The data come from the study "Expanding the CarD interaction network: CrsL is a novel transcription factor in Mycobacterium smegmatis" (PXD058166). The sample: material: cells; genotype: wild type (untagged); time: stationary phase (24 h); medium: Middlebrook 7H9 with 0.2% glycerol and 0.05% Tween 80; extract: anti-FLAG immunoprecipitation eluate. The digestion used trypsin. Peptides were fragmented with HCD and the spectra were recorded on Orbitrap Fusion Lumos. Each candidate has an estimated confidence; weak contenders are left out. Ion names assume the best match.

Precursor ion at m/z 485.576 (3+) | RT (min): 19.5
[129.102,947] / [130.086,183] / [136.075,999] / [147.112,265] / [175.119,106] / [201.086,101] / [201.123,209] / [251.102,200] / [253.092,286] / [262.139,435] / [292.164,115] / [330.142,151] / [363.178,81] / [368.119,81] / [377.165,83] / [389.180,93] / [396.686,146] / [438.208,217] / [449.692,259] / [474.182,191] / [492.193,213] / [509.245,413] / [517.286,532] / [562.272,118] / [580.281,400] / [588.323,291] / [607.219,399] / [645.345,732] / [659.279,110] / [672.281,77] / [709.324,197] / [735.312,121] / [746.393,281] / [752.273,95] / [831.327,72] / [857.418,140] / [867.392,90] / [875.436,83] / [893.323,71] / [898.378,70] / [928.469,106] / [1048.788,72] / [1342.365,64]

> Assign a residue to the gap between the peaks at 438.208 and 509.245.
Here the gap is 71.037, a match for alanine (A) with its residue mass of 71.037.

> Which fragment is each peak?
- y1, 175.119
- y4, 517.286
- y5, 588.323
- y6, 645.345
- y7, 746.393
- y8, 875.436
- b5, 438.208
- b6, 509.245
- b7, 580.281
- b8, 709.324
- b10, 867.392
- y8-18, 857.418
- y9-18, 928.469
- b7-18, 562.272
- b9-18^2, 396.686

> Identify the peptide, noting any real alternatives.
HTGAAAAETGAGWVR - 99%

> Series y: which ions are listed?
y1, y4, y5, y6, y7 and y8.

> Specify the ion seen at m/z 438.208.
That's b5 at m/z 438.208, in other words the first 5 residues (HTGAA), charge 1+.

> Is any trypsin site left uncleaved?
Count: 0.